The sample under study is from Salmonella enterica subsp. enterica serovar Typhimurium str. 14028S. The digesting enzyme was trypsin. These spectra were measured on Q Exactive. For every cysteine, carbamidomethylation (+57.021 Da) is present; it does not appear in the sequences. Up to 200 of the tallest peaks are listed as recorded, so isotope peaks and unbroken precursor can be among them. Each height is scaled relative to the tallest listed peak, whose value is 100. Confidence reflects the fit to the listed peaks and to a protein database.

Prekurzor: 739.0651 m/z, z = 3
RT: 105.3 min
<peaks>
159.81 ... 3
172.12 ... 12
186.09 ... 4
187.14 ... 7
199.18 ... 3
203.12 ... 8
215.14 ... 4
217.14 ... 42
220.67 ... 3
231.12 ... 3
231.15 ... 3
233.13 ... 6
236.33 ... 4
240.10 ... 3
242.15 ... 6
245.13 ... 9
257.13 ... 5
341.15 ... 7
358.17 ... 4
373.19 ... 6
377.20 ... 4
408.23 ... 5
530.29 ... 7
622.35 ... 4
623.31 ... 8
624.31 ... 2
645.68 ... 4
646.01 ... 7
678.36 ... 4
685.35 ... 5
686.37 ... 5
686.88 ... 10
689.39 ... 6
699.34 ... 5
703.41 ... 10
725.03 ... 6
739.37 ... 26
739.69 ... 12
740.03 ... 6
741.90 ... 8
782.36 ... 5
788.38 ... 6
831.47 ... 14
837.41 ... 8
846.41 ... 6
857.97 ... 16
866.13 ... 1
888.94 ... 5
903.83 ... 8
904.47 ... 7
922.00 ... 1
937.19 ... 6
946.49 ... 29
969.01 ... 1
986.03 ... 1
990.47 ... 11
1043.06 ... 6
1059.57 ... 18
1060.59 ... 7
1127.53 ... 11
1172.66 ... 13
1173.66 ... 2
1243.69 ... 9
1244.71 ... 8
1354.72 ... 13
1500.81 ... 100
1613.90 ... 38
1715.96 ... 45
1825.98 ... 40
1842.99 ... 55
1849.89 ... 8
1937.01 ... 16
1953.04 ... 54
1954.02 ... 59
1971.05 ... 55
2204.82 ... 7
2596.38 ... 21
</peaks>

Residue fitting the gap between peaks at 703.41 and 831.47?
That is a gap of 128.06, so it matches glutamine (Q) (residue mass 128.06).

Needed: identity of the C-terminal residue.
Lysine (K).

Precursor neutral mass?
2214.173 Da, obtained as 3 × (m/z − 1.00728).

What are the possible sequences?
MLQQTIEQALLDQGRITEK (confident)

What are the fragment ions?
1500.81 is y13, 1954.02 is y17-H2O isotope, 1971.05 is y17, 1842.99 is y16, 1953.04 is y17-H2O, 217.14 is a2, 1825.98 is y16-NH3, 1613.90 is y14, 946.49 is y8, 1059.57 is y9, 857.97 is y15++, 831.47 is y7, 1172.66 is y10, 1354.72 is y12-NH3, 703.41 is y6, 1243.69 is y11, 245.13 is b2, 741.90 is y13-H2O++, 530.29 is y9++, 187.14 is internal-TI-CO, 242.15 is internal-LQ, 373.19 is b3, 257.13 is internal-QQ, 686.37 is y12++, 358.17 is internal-QQT, 622.35 is y11++, 215.14 is internal-TI, 186.09 is internal-QG, 377.20 is y3, 1173.66 is y10 isotope, 986.03 is y17++, 922.00 is y16++